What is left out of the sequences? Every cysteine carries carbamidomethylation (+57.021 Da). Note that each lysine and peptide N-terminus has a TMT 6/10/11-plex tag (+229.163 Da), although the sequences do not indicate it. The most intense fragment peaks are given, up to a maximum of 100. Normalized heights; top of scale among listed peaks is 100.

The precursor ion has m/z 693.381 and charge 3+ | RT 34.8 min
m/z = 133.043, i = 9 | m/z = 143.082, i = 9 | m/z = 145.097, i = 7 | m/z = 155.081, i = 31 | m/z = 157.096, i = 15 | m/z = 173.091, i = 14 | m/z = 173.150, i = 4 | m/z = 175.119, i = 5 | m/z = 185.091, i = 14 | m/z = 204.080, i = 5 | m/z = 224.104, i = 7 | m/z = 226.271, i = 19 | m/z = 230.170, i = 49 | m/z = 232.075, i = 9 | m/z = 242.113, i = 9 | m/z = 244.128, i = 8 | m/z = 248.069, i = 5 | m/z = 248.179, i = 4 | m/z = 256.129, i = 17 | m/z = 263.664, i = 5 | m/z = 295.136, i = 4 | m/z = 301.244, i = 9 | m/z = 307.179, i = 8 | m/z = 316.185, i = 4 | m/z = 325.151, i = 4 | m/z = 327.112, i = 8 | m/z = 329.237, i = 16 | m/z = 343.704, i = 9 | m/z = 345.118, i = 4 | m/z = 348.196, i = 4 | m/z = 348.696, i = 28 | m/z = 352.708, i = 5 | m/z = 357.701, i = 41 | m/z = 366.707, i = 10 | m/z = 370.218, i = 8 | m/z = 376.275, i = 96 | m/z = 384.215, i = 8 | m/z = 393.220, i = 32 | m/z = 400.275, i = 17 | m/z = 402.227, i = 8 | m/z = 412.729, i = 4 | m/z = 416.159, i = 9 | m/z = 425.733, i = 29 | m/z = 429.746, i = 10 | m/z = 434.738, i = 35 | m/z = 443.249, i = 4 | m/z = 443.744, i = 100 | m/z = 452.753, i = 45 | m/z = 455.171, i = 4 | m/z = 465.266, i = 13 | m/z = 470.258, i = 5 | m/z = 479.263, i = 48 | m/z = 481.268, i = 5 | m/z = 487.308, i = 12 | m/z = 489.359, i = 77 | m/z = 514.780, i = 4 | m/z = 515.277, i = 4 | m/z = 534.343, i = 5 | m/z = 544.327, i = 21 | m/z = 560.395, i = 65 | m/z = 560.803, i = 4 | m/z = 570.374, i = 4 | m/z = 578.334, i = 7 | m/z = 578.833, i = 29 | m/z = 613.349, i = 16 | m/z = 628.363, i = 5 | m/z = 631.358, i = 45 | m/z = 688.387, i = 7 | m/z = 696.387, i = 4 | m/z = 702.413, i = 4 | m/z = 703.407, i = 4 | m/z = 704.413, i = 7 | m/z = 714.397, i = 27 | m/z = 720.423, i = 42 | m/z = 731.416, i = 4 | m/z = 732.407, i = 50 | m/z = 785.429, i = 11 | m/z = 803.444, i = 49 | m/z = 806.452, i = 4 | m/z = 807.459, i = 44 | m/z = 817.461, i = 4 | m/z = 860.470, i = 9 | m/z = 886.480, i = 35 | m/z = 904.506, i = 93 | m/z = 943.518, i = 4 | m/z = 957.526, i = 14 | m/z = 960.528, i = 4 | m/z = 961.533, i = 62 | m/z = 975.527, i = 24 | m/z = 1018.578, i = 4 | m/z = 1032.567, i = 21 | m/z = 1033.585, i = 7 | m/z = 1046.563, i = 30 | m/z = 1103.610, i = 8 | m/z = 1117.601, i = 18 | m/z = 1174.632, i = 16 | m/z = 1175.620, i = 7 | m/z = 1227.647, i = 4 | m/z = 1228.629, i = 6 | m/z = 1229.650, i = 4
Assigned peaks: [(376.28, "y1 +K"), (489.36, "y2 +L"), (560.40, "y3 +A"), (720.42, "y4 +C"), (807.46, "y5 +S"), (452.75, "y6++ +P"), (961.53, "y7 +G"), (481.27, "y7++"), (1032.57, "y8 +A"), (1103.61, "y9 +A"), (329.24, "b1 +V"), (400.28, "b2 +A"), (487.31, "b3 +S"), (544.33, "b4 +G"), (631.36, "b5 +S"), (732.41, "b6 +T"), (803.44, "b7 +A"), (975.53, "b9 +TA"), (1046.56, "b10 +A"), (1117.60, "b11 +A"), (1174.63, "b12 +G"), (702.41, "y4-H2O"), (703.41, "y4-NH3"), (943.52, "y7-H2O"), (613.35, "b5-H2O"), (714.40, "b6-H2O"), (785.43, "b7-H2O"), (886.48, "b8-H2O"), (957.53, "b9-H2O"), (301.24, "a1"), (704.41, "a6"), (143.08, "int. AA"), (145.10, "int. TA-CO"), (155.08, "int. GP"), (157.10, "int. PS-CO"), (173.09, "int. TA"), (185.09, "int. PS"), (204.08, "int. CA-CO"), (224.10, "int. GPS-H2O"), (232.08, "int. CA"), (242.11, "int. GPS"), (244.13, "int. ATA"), (248.07, "int. SC"), (416.16, "int. PSCA"), (133.04, "imm C(cam)"), (230.17, "intact tag")]
Proposed peptides:
1. VASGSTATAAAGPSCALK [0.99]
Modified residues: only the fixed ones
Molecular formula: C82[13C]8H154N22[15N]2O29S
Matched intensity: 61%
Protein: DNA-binding protein inhibitor ID-1 (ID1, P41134)
Location: 3-20
Measured neutral mass: 2077.121 Da

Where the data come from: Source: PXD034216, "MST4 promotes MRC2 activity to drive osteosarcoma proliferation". In terms of species, the sample is from Homo sapiens. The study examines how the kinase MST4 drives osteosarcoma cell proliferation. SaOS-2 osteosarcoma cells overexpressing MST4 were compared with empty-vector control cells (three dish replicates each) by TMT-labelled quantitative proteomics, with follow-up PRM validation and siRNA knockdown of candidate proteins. Sample details: strain: SaOS-2; material: osteosarcoma cells; tmt mix: MST4 overexpression and empty vector control, three replicates each. The digesting enzyme was trypsin. Precursors were fragmented using HCD; instrument: Orbitrap Fusion.